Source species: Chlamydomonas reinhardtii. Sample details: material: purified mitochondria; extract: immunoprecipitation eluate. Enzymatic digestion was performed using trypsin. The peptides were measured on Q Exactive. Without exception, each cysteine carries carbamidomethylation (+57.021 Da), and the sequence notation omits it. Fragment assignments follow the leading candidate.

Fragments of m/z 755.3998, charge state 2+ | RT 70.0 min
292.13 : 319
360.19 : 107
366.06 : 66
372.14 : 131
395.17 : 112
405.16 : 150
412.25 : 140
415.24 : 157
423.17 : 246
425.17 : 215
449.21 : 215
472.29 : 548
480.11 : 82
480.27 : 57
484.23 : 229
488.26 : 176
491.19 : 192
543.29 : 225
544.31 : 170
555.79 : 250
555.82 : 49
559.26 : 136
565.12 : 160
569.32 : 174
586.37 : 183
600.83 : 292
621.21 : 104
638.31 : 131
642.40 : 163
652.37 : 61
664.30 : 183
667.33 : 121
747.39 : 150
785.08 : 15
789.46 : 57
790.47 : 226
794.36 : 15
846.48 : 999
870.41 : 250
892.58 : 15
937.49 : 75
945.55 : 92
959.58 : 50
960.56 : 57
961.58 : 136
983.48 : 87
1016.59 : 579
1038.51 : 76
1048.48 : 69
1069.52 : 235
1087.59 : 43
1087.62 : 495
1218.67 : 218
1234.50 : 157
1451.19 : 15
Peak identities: {"b(2)+": 292.13, "a(3)+": 395.17, "b(3)-H2O+": 405.16, "y(8)-NH3++": 415.24, "b(3)+": 423.17, "y(4)+": 472.29, "y(11)++": 544.31, "y(12)-H2O++": 600.83, "y(6)+": 642.40, "b(6)+": 664.30, "y(7)+": 789.46, "y(8)+": 846.48, "y(9)+": 959.58, "y(10)+": 1016.59, "b(10)+": 1038.51, "y(11)+": 1087.62, "y(12)+": 1218.67}
Likeliest peptide: YQMAGLGFGLPLSR
Match confidence: very strong
Modified residues: none
Chemical formula: C69H108N18O18S
Calculated mass: 1508.7810 Da
Error: +2.7 ppm
Intensity explained: 50%
Cleavages seen: 8 of 13
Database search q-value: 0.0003
Residues the ladder does not order: Y1-Q2, G9-L10, P11-R14